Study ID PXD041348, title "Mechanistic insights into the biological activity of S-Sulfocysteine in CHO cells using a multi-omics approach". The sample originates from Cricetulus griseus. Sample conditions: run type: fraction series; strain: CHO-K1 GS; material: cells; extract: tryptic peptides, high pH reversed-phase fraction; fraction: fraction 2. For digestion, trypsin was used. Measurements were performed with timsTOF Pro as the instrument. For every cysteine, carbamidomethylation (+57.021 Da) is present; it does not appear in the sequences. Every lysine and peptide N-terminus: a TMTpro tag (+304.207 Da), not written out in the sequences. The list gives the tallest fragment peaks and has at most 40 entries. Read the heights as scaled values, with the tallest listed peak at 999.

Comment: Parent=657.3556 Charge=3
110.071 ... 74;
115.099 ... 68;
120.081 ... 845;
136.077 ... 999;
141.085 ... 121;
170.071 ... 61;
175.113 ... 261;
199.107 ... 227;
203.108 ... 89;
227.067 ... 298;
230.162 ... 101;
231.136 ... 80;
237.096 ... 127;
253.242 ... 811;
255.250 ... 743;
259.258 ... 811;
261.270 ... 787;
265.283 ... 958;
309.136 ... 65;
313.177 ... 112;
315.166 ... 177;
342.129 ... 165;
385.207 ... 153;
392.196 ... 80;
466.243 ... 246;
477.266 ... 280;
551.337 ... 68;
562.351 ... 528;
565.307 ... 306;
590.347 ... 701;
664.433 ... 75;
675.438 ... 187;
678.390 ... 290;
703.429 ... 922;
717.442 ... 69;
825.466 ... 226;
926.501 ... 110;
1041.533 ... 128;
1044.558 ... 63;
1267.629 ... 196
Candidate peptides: {"DGLLPEDTFIVGYAR": "almost certain"}
Modified residues: only the fixed ones | Calculated mass: 1969.0481 Da | Precursor error: -1.6 ppm | Explained intensity: 50%
Labelled peaks: y4 (466.243), y5 (565.307), y6 (678.390), y7 (825.466), y8 (926.501), y9 (1041.533), y11 (1267.629), b2 (477.266), b3 (590.347), b4 (703.429), b7 (1044.558), y3-NH3 (392.196), a3 (562.351), a4 (675.438), internal-PED (342.129), immonium F (120.081), immonium Y (136.077)